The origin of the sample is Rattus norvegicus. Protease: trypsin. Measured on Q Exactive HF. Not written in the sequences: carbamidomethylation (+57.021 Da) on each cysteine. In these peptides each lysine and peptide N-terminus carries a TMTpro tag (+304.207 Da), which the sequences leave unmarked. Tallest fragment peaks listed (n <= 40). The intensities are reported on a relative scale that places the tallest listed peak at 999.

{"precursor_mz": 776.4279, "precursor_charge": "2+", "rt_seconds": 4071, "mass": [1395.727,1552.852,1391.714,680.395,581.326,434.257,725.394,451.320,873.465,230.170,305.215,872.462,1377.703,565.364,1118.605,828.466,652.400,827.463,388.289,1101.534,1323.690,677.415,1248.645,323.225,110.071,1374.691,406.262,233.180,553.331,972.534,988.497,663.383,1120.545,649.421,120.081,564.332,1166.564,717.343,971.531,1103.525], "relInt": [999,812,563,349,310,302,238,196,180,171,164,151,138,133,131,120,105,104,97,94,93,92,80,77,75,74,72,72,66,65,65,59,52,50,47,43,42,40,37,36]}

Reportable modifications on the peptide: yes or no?
No reportable modification.

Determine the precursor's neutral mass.
That works out to 1550.841 Da: (m/z − 1.00728) × 2.

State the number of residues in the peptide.
Length: 7 residues.

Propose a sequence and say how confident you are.
EFVFCNK, almost certain, 99%

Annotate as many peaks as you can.
680.40 b3, 581.33 b2, 434.26 b1, 725.39 y3, 451.32 y1, 305.22 whole tag, 872.46 y4, 565.36 y2, 1118.61 y6, 652.40 a3, 827.46 b4, 1101.53 b6, 406.26 a1, 553.33 a2, 120.08 Imm-F, 971.53 y5

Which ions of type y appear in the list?
y1, y2, y3, y4, y5 and y6.

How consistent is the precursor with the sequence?
The expected m/z is 776.4279, making the error 0.0 ppm.